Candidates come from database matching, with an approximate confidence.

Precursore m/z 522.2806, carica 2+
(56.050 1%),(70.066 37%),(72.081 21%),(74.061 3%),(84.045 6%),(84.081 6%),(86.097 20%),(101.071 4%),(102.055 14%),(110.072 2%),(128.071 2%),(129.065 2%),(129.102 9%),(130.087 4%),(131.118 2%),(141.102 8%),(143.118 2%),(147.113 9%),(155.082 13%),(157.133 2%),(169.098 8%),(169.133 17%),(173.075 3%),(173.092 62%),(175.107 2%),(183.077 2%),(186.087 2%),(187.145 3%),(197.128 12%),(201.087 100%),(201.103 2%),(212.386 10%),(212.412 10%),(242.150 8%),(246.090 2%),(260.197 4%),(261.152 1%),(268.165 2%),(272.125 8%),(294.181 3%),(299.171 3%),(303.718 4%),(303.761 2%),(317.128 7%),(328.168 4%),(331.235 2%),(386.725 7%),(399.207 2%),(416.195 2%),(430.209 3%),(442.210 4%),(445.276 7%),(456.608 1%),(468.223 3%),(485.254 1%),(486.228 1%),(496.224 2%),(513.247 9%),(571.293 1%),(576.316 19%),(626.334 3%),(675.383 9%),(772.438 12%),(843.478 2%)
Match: AEAPVMNALK (99%)
Mods: none | Mass error: -1.4 ppm | Matched intensity: 83% | Bonds covered: 8 of 9 | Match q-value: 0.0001 | From protein: Chaperone protein DnaK (dnaK, A0ABN9YJH5) | Precursor neutral mass: 1042.547 Da | Order not fixed by the main ion series: A1-E2
Marked peaks: 70.07 -> immonium P, 72.08 -> immonium V, 84.05 -> immonium E-H2O, 84.08 -> immonium K-NH3, 86.10 -> immonium L/I, 102.06 -> immonium E, 129.10 -> y1-H2O+, 130.09 -> y1-NH3+, 141.10 -> int. AP-CO, 147.11 -> y1+, 169.10 -> int. AP, 169.13 -> int. PV-CO, 173.09 -> a2+, 183.08 -> b2-H2O+, 186.09 -> int. NA, 197.13 -> int. PV, 201.09 -> b2+, 246.09 -> int. MN, 260.20 -> y2+, 268.17 -> int. APV, 272.13 -> b3+, 299.17 -> int. NAL, 317.13 -> int. MNA, 328.17 -> int. PVM, 331.24 -> y3+, 386.73 -> y7++, 399.21 -> int. APVM, 416.20 -> int. VMNA, 430.21 -> int. MNAL, 442.21 -> int. PVMN, 445.28 -> y4+, 513.25 -> int. PVMNA, 576.32 -> y5+, 626.33 -> int. PVMNAL, 675.38 -> y6+, 772.44 -> y7+, 843.48 -> y8+

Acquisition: The biological source of the sample is Fructobacillus tropaeoli. Recorded for this sample: strain: CRL 2034; material: cell-free extract; medium: MRSf; time: 24 h growth; extract: size-exclusion chromatography selenium peak fraction, trypsin digest. Protease for the digest: trypsin. MS instrument: Q Exactive HF | fragmentation: HCD.